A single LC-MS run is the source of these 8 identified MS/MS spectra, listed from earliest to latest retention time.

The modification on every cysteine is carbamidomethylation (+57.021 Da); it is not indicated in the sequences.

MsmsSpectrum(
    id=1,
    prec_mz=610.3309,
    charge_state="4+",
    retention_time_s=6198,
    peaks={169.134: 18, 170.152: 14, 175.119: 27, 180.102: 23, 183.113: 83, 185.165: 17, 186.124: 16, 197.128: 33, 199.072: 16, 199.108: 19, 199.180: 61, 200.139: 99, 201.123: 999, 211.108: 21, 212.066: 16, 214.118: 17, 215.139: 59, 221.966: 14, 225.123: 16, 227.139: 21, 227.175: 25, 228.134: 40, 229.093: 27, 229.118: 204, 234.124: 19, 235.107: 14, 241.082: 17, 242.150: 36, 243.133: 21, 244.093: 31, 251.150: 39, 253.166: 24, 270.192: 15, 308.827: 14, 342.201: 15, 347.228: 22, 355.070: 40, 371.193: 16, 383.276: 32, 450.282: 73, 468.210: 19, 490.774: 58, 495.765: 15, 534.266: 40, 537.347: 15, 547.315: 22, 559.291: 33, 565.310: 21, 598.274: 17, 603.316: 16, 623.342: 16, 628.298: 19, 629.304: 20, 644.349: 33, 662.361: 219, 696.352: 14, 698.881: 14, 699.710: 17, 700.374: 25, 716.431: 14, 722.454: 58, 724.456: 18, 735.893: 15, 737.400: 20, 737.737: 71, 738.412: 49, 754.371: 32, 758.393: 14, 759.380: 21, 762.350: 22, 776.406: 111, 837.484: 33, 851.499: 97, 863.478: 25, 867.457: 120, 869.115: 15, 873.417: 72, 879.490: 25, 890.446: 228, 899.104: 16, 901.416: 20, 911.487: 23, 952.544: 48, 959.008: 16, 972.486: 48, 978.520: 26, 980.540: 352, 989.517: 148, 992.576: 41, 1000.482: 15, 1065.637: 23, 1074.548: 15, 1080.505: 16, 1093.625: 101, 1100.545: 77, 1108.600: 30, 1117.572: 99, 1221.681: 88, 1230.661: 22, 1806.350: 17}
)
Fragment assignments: 450.282: y3; 565.310: y4; 662.361: y5; 776.406: y6; 890.446: y7; 989.517: y8; 1117.572: y9; 559.291: y9(2+); 1230.661: y10; 699.710: y17(3+); 737.400: y18(3+); 229.118: b2; 342.201: b3; 837.484: b7; 644.349: y5-18; 758.393: y6-18; 759.380: y6-17; 873.417: y7-17; 972.486: y8-17; 1100.545: y9-17; 211.108: b2-18; 201.123: a2; 186.124: internal VN-28; 199.180: internal IL-28; 200.139: internal QV-28; 214.118: internal VN; 215.139: internal EL-28; 225.123: internal EL-18; 227.175: internal IL; 228.134: internal QV; 229.093: internal NN; 242.150: internal IQ; 243.133: internal EL; 270.192: internal LR; 371.193: internal EIQ; 383.276: internal LLR; 598.274: internal PELEE
Peptide: DILLRPELEEIQVNNPDRFK
Chance of being right: 99%
Calculated monoisotopic mass: 2437.2965 Da
Backbone bonds with an ion: 11 of 19
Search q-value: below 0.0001
Stretches of unproven order: D1-I2, L4-E7, L8-E10, R18-K20

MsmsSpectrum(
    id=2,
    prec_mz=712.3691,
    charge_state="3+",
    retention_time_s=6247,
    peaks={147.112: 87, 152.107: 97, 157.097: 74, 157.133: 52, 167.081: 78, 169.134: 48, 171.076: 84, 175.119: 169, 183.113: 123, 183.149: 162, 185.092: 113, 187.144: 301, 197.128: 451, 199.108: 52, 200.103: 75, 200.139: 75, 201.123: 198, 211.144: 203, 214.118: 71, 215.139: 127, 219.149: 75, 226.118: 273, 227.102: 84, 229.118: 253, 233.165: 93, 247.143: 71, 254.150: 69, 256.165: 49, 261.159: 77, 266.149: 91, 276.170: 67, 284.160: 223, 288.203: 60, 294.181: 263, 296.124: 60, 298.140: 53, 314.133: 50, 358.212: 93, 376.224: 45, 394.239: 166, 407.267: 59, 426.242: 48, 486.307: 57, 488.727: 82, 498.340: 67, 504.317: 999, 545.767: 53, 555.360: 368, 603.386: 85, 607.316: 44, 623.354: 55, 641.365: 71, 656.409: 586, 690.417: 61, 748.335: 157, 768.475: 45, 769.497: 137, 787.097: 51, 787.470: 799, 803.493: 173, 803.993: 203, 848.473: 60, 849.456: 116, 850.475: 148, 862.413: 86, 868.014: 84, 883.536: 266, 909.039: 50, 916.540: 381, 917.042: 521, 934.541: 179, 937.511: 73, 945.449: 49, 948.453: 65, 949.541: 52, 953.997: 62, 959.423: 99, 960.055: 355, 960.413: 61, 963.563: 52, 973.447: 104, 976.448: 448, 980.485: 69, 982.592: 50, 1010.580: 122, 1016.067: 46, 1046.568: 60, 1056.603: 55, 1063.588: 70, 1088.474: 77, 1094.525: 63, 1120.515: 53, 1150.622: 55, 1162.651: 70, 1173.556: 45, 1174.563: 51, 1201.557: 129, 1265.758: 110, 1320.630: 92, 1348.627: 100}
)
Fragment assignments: 147.112: y1; 294.181: y2; 407.267: y3; 504.317: y4; 603.386: y5; 690.417: y6; 787.470: y7; 394.239: y7(2+); 934.541: y8; 953.997: y16(2+); 229.118: b2; 976.448: b8; 488.727: b8(2+); 1201.557: b10; 1348.627: b11; 276.170: y2-18; 486.307: y4-18; 959.423: b8-17; 201.123: a2; 948.453: a8; 1173.556: a10; 1320.630: a11; 266.149: internal PSV-18; 284.160: internal PSV; 358.212: internal PLF; 641.365: internal PSVPLF; 1174.563: a10 iso1
Peptide: LDANYRENPQFPSVPLFK
Chance of being right: 99%
Calculated monoisotopic mass: 2134.0847 Da
Backbone bonds with an ion: 10 of 17
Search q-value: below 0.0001
Stretches of unproven order: L1-D2, A3-N8, P9-Q10

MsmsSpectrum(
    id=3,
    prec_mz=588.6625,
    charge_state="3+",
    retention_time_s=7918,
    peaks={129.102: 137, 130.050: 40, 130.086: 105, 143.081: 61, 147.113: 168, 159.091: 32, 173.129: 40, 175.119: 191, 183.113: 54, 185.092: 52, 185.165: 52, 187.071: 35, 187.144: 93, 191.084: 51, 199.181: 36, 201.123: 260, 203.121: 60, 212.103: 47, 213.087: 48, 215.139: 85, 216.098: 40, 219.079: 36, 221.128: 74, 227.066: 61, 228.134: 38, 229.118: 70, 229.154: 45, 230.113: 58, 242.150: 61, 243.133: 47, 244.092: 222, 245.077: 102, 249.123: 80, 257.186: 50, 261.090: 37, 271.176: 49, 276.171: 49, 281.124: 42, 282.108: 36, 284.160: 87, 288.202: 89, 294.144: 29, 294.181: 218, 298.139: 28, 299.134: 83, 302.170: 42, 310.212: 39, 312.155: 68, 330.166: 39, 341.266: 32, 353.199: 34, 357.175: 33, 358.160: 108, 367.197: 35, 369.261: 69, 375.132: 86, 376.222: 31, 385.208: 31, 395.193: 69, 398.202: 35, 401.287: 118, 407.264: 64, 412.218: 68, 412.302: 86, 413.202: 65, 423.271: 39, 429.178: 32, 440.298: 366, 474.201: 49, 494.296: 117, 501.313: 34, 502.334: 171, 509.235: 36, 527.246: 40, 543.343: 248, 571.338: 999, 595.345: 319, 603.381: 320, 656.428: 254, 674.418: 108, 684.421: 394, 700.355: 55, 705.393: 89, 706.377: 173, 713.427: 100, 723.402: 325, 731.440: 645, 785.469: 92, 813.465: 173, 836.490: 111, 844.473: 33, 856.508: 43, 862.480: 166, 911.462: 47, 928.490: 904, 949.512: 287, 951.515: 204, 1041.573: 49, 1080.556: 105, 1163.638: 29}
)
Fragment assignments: 147.113: y1; 294.181: y2; 407.264: y3; 494.296: y4; 595.345: y5; 723.402: y6; 836.490: y7; 951.515: y8; 1080.556: y9; 369.261: b3; 440.298: b4; 571.338: b5; 684.421: b6; 813.465: b7; 928.490: b8; 1041.573: b9; 129.102: y1-18; 130.086: y1-17; 276.171: y2-18; 705.393: y6-18; 706.377: y6-17; 353.199: y6-18(2+); 423.271: b4-17; 911.462: b8-17; 341.266: a3; 412.302: a4; 543.343: a5; 656.428: a6; 785.469: a7; 173.129: internal SL-28; 183.113: internal SL-18; 201.123: internal SL; 212.103: internal QT-18; 215.139: internal LE-28; 227.066: internal ED-18; 229.118: internal DI; 230.113: internal QT; 242.150: internal IQ; 243.133: internal LE; 245.077: internal ED; 284.160: internal TSL-18; 302.170: internal TSL; 357.175: internal DIQ; 358.160: internal LED
Peptide: RLVAMLEDIQTSLFK
Chance of being right: 99%
Calculated monoisotopic mass: 1762.9651 Da
Backbone bonds with an ion: 12 of 14
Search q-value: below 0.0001
Stretches of unproven order: R1-V3

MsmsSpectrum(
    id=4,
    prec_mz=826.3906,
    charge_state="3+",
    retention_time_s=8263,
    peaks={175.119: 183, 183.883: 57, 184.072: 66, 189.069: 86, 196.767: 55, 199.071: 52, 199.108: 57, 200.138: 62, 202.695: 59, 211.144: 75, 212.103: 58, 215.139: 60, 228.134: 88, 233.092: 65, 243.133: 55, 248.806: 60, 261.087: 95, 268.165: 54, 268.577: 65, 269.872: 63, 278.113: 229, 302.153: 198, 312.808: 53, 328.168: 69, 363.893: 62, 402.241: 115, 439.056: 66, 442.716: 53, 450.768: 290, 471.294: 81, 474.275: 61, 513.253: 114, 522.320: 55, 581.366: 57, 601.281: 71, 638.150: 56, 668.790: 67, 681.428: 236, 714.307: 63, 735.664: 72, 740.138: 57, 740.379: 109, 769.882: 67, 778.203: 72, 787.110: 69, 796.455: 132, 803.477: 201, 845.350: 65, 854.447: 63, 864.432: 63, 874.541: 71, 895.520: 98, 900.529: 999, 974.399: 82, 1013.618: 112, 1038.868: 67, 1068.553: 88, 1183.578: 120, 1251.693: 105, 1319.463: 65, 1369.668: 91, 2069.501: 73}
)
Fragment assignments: 175.119: y1; 803.477: y7; 402.241: y7(2+); 900.529: y8; 450.768: y8(2+); 1013.618: y9; 328.168: b3; 601.281: b5; 845.350: b7; 974.399: b8; 714.307: internal PVCIED
Peptide: MPVCIEDECNSELPPASLLFR
Chance of being right: 90%
Calculated monoisotopic mass: 2476.1437 Da
Backbone bonds with an ion: 8 of 20
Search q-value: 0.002
Stretches of unproven order: M1-V3, C4-I5, E6-D7, C9-E12, P15-F20

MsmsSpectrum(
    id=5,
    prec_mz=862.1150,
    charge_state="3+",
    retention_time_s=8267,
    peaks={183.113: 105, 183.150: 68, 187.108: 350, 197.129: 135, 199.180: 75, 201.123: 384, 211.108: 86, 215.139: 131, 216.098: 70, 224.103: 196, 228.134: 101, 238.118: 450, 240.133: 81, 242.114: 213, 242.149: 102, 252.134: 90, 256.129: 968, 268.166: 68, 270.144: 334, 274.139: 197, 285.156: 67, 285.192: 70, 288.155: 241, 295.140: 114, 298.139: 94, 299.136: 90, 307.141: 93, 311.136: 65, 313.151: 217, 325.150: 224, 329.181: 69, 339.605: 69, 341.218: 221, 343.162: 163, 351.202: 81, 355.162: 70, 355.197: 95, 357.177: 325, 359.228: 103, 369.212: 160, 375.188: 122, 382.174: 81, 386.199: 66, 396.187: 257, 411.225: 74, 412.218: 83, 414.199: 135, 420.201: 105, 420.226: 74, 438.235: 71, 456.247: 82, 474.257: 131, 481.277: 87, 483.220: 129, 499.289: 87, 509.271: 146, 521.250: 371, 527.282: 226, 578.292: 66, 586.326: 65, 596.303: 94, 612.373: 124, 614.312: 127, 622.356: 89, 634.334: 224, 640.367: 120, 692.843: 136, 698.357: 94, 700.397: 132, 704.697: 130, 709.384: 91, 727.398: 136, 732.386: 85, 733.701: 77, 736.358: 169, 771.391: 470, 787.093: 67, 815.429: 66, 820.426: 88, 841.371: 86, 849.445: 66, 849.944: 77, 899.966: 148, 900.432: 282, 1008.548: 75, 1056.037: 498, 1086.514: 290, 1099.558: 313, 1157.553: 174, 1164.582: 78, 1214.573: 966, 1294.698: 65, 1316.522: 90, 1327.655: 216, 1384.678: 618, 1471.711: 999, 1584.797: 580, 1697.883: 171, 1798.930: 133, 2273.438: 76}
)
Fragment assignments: 420.201: y3; 521.250: y4; 634.334: y5; 771.391: y6; 386.199: y6(2+); 900.432: y7; 1086.514: y8; 1157.553: y9; 1214.573: y10; 1327.655: y11; 1384.678: y12; 692.843: y12(2+); 1471.711: y13; 736.358: y13(2+); 1584.797: y14; 1697.883: y15; 849.445: y15(2+); 1798.930: y16; 899.966: y16(2+); 1056.037: y20(2+); 1099.558: y21(2+); 187.108: b2; 274.139: b3; 474.257: b5; 256.129: b3-18; 369.212: b4-18; 456.247: b5-18; 183.113: internal SI-18; 197.129: internal TL-18; 201.123: internal SI; 215.139: internal TL; 216.098: internal TN; 224.103: internal SPG-18; 228.134: internal GIG; 242.114: internal SPG; 242.149: internal IGA; 270.144: internal SSI-18; 288.155: internal SSI; 313.151: internal PGSA; 329.181: internal ITN; 355.197: internal ISPG; 375.188: internal SSIS; 414.199: internal PGSAT; 527.282: internal PGSATL; 849.944: y15(2+) iso1
Peptide: VSSISPGSATLLSGIGAWEHITNMR
Chance of being right: 99%
Calculated monoisotopic mass: 2583.3115 Da
Backbone bonds with an ion: 18 of 24
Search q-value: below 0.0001
Stretches of unproven order: V1-S2, P6-A9, N23-R25

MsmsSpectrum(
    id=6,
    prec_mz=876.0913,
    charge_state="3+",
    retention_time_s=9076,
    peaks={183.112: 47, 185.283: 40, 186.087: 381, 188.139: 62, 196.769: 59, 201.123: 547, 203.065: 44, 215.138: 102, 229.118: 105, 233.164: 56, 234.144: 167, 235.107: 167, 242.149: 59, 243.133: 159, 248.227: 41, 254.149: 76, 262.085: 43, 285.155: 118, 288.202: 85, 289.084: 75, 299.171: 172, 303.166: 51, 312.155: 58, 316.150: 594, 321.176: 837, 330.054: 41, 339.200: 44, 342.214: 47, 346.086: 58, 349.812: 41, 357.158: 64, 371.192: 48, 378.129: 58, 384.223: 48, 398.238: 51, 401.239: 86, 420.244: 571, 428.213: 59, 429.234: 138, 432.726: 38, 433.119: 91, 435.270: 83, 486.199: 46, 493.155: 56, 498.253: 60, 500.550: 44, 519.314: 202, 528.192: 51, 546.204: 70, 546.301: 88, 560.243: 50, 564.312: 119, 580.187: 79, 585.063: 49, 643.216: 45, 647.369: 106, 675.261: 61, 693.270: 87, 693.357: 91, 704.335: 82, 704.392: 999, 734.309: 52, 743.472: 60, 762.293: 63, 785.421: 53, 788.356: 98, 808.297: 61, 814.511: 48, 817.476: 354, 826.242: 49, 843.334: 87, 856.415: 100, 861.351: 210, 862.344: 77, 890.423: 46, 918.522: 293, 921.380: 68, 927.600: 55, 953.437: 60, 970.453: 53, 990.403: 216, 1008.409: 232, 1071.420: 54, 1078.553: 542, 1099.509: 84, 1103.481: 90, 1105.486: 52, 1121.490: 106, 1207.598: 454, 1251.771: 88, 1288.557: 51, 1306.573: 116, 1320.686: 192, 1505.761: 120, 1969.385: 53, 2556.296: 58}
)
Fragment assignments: 234.144: y2; 321.176: y3; 420.244: y4; 519.314: y5; 647.369: y6; 704.392: y7; 817.476: y8; 918.522: y9; 1078.553: y10; 1207.598: y11; 1320.686: y12; 1505.761: y14; 1099.509: y20(2+); 201.123: b2; 316.150: b3; 429.234: b4; 861.351: b8; 1008.409: b9; 1121.490: b10; 1306.573: b12; 303.166: y3-18; 183.112: b2-18; 498.253: b5-18; 843.334: b8-18; 990.403: b9-18; 1103.481: b10-18; 1288.557: b12-18; 401.239: a4; 186.087: internal GQ; 203.065: internal SD; 215.138: internal TL; 229.118: internal DL; 242.149: internal QL; 243.133: internal LE; 262.085: internal CT; 285.155: internal GQV; 299.171: internal LGQ; 346.086: internal DDD; 371.192: internal QLE; 378.129: internal DDF; 384.223: internal GQVV; 398.238: internal LGQV; 428.213: internal GQLE; 433.119: internal SDDD; 493.155: internal DDDF
Peptide: TVDLSDDDFLGQLECTLGQVVSSK
Chance of being right: 99%
Calculated monoisotopic mass: 2625.2480 Da
Backbone bonds with an ion: 17 of 23
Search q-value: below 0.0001
Stretches of unproven order: T1-V2, S5-D8, G11-Q12, S23-K24

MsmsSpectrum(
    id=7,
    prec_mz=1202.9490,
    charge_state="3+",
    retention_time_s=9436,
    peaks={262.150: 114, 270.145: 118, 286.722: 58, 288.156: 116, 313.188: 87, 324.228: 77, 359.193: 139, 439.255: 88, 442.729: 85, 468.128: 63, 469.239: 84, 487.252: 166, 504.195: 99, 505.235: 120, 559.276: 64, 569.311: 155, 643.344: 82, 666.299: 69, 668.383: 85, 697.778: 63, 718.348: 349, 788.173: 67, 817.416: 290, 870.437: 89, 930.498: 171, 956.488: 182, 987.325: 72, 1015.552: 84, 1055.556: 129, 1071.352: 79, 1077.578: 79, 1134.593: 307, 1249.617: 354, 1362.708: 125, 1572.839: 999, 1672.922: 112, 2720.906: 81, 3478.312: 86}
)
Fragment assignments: 262.150: y2; 505.235: y4; 718.348: y6; 817.416: y7; 930.498: y8; 1077.578: y9; 1134.593: y10; 1249.617: y11; 1362.708: y12; 1572.839: y14; 288.156: b3; 359.193: b4; 487.252: b5; 956.488: b9; 1055.556: b10; 270.145: b3-18; 469.239: b5-18; 313.188: internal LAQ; 324.228: internal PLL; 439.255: internal PLLD; 569.311: internal PQMLV; 643.344: internal PLLDGF; 668.383: internal PQMLVV
Peptide: SSLAQPQMLVVSDVSDMFVPLLDGFLVNVNESR
Chance of being right: 90%
Calculated monoisotopic mass: 3605.8110 Da
Backbone bonds with an ion: 15 of 32
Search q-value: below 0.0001
Stretches of unproven order: S1-L3, P6-L9, V11-V19, P20-L21, N28-V29, N30-E31, S32-R33

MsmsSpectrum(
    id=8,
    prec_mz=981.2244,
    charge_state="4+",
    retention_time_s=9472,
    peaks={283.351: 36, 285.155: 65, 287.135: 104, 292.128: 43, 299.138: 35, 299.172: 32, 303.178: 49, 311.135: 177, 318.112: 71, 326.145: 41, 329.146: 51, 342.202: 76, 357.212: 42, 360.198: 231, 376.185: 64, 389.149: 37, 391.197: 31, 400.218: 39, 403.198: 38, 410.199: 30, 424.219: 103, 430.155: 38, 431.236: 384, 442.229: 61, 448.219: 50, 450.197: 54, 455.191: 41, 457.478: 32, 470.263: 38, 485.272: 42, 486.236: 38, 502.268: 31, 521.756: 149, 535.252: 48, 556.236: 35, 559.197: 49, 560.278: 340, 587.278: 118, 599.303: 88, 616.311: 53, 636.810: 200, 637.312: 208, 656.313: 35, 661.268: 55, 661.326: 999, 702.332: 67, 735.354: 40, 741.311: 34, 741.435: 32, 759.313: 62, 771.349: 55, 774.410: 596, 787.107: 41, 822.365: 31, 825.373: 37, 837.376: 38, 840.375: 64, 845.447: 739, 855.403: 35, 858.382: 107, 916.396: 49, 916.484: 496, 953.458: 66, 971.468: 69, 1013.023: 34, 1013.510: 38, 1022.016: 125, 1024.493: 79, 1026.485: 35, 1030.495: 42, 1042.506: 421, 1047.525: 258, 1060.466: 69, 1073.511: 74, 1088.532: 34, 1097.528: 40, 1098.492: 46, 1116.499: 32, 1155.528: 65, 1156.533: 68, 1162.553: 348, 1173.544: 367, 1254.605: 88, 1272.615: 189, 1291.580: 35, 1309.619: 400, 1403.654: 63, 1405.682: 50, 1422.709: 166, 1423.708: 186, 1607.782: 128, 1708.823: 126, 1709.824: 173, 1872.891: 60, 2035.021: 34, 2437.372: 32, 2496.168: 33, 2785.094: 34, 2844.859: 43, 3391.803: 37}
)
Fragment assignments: 303.178: y2; 360.198: y3; 431.236: y4; 560.278: y5; 661.326: y6; 774.410: y7; 845.447: y8; 916.484: y9; 1047.525: y10; 1162.553: y11; 1309.619: y12; 1422.709: y13; 1607.782: y15; 1708.823: y16; 342.202: b3; 470.263: b4; 599.303: b5; 771.349: b7; 858.382: b8; 971.468: b9; 1042.506: b10; 1173.544: b11; 1272.615: b12; 1403.654: b13; 1030.495: y10-17; 1405.682: y13-17; 840.375: b8-18; 953.458: b9-18; 1024.493: b10-18; 1155.528: b11-18; 1254.605: b12-18; 285.155: internal GVQ; 287.135: internal TGQ; 292.128: internal QY; 299.172: internal GQL; 318.112: internal DMA; 357.212: internal LSGV; 376.185: internal LFD; 389.149: internal DMAA; 391.197: internal VQY; 400.218: internal TGQL; 403.198: internal SIAM; 430.155: internal QEGD; 448.219: internal GVQY; 450.197: internal YTGQ; 455.191: internal QYY; 556.236: internal QYYT; 1156.533: b11-18 iso1; 1423.708: y13 iso1; 1709.824: y16 iso1
Peptide: VIEQEGDSIAMVMLSGVQYYTGQLFDMAAITEAGQR
Chance of being right: 99%
Calculated monoisotopic mass: 3920.8635 Da
Backbone bonds with an ion: 24 of 35
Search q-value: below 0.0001
Stretches of unproven order: V1-E3, G6-D7, L14-Y20, G22-Q23, Q35-R36

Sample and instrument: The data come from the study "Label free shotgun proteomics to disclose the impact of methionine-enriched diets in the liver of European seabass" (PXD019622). organism=Dicentrarchus labrax. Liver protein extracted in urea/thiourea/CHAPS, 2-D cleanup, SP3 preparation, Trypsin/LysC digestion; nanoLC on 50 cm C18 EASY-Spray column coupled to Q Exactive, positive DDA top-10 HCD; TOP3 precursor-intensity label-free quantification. Recorded for this sample: material: liver; time: 85 days of feeding. The protease used was trypsin. The experiment used Q Exactive as its mass spectrometer.